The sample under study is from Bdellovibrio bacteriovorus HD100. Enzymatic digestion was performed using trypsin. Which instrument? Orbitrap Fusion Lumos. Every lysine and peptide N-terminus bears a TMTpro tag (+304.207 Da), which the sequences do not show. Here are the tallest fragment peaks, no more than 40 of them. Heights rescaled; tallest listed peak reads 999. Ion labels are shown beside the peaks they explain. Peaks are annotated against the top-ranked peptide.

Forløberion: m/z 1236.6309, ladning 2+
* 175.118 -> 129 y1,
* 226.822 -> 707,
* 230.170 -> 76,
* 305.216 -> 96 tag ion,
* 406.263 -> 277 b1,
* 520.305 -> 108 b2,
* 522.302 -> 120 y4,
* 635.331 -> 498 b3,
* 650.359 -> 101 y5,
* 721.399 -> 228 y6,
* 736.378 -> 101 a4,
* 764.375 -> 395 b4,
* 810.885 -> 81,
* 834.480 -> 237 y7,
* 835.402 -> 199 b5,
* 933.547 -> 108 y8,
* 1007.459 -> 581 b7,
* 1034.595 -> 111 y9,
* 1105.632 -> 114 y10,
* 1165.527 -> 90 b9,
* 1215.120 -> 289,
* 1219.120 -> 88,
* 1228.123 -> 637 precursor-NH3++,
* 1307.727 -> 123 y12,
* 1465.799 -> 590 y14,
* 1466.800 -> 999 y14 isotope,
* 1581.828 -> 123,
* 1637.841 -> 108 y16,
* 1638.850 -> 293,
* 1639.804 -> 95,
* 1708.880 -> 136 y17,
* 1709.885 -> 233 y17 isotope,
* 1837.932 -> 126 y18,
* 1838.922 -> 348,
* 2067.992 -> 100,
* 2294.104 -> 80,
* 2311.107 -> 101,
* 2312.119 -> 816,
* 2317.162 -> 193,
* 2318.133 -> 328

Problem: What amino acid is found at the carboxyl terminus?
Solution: R (arginine).

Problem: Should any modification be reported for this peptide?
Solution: No modifications to list.

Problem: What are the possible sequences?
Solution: TNDEAGDGTTTATVLAQAIYR (99%)

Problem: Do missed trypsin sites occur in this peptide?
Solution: No.

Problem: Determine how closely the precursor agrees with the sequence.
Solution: m/z (calc) = 1236.6305; error = +0.3 ppm.

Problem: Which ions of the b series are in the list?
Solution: b1, b2, b3, b4, b5, b7 and b9.

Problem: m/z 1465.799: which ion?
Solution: The peak at m/z 1465.799 is y14: the last 14 residues (GTTTATVLAQAIYR), charge 1+.